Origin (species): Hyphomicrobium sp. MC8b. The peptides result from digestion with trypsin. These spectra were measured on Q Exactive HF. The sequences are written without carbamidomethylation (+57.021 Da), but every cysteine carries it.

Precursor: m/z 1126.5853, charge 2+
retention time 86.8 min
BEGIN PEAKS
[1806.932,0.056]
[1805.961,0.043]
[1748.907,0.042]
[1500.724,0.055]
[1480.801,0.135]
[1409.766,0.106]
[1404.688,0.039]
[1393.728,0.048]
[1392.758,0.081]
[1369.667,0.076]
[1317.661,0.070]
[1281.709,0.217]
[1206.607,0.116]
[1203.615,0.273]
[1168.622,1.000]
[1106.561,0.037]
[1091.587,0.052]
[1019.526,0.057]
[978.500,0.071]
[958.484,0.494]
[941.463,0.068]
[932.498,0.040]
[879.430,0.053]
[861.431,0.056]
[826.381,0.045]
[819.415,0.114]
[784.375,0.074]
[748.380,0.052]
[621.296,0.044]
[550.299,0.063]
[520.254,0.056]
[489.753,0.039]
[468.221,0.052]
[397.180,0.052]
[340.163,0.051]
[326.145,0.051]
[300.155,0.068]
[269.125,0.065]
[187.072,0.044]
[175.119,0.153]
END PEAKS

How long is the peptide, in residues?
It has 21 residues.

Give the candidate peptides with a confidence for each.
GELFGPGNAQLPLPPMLMVDR 99%

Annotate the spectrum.
1168.622: y10
958.484: y8
1281.709: y11
175.119: y1
1480.801: y13
1409.766: y12
941.463: y8-NH3
300.155: b3
269.125: internal PGN
520.254: y4
861.431: y7
468.221: internal PGNAQ
326.145: internal GPGN
340.163: internal PGNA
187.072: b2
1748.907: y16

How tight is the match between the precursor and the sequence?
Compared with the calculated m/z (1126.5819), the error amounts to +3.0 ppm.